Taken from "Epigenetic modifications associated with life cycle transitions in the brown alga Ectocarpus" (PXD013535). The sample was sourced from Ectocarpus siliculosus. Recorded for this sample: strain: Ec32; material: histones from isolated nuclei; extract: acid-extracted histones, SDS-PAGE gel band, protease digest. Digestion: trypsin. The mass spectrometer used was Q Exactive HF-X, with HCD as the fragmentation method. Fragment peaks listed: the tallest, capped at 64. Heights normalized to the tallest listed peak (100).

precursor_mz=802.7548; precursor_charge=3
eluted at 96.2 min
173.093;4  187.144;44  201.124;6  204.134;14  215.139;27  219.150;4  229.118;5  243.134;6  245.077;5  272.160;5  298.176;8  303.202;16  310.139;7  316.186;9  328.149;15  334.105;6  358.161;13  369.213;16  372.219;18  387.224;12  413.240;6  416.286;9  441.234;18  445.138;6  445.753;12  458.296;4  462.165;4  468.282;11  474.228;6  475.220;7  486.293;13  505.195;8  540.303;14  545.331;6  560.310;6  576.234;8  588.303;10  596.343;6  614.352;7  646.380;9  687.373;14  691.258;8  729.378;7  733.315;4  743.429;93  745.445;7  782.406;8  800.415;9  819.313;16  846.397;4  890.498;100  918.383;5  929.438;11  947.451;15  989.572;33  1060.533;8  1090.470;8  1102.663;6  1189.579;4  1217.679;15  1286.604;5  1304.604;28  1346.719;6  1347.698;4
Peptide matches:
#1 TLTAVQDAM(+15.99)LEDLVFPTEIVGK [confident]
Mods: oxidation on M9
Elemental formula: C107H176N24O36S
Bond coverage: 19 of 21
From protein: 40S ribosomal protein S7 (Esi_0055_0017, D7G463)
Observed mass: 2405.243 Da
Peak identities:
- 204.13: y2
- 303.20: y3
- 416.29: y4
- 545.33: y5
- 646.38: y6
- 743.43: y7
- 372.22: y7^2+
- 890.50: y8
- 445.75: y8^2+
- 989.57: y9
- 1217.68: y11
- 1346.72: y12
- 215.14: b2
- 316.19: b3
- 387.22: b4
- 486.29: b5
- 614.35: b6
- 729.38: b7
- 800.42: b8
- 947.45: b9
- 1060.53: b10
- 1189.58: b11
- 1304.60: b12
- 298.18: b3-18
- 369.21: b4-18
- 468.28: b5-18
- 596.34: b6-18
- 782.41: b8-18
- 929.44: b9-18
- 1286.60: b12-18
- 187.14: a2
- 458.30: a5
- 173.09: int(TA)
- 201.12: int(DL-28)
- 229.12: int(DL)
- 243.13: int(LE)
- 245.08: int(ED)
- 272.16: int(TAV)
- 310.14: int(PTE-18)
- 328.15: int(PTE)
- 334.11: int(DAM(+15.99))
- 358.16: int(LED)
- 441.23: int(PTEI)
- 462.17: int(QDAM(+15.99))
- 475.22: int(FPTE)
- 505.20: int(M(+15.99)LED)
- 540.30: int(PTEIV)